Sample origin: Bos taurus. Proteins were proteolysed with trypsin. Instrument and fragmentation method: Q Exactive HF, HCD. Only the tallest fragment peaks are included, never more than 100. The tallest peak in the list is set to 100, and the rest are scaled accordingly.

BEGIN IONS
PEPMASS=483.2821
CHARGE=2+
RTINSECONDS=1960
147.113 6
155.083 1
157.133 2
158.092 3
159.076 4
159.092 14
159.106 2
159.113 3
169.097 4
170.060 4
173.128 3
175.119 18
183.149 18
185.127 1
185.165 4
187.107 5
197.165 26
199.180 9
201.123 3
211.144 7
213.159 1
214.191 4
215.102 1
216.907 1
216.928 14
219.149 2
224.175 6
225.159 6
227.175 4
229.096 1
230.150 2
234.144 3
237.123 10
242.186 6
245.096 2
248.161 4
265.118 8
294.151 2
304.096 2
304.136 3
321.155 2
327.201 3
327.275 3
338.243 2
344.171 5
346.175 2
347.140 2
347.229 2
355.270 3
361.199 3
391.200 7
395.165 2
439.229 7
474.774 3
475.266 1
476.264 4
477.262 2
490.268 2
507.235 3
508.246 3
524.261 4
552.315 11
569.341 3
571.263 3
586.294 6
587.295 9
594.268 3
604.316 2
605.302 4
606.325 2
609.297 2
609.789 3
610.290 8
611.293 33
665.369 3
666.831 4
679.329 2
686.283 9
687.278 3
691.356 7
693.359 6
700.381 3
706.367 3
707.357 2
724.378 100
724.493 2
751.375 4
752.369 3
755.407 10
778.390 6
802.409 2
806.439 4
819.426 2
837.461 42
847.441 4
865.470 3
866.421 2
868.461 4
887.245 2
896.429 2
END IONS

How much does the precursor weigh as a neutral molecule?
Applying (m/z − 1.00728) × 2 yields 964.550 Da.

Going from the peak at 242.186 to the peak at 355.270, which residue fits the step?
Taking the difference yields 113.084, in agreement with leucine or isoleucine (L/I), residue mass 113.084.

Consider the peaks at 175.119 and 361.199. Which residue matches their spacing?
Taking the difference yields 186.080, in agreement with tryptophan (W), residue mass 186.079.

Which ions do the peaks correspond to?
{"y1 +R": 175.12, "y2 +W": 361.20, "y3 +Y": 524.26, "y4 +S": 611.29, "y5 +I": 724.38, "y6 +I": 837.46, "b2 +KI": 242.19, "b3 +I": 355.27, "y1-17": 158.09, "y2-17": 344.17, "y3-17": 507.24, "y4-17": 594.27, "y5-18": 706.37, "y5-17": 707.36, "b2-18": 224.18, "b2-17": 225.16, "b3-17": 338.24, "a2": 214.19, "a3": 327.28, "IS-28 internal": 173.13, "II-28 internal": 199.18, "IS internal": 201.12, "II internal": 227.18, "immonium W": 159.09}

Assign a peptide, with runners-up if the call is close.
1. KIISYWR: 0.99

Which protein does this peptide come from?
Epoxide hydrolase 1 (EPHX1, A0A3Q1M9R4), residues 151 to 157.

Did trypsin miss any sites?
1 missed: after K1.

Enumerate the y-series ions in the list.
y1, y2, y3, y4, y5 and y6.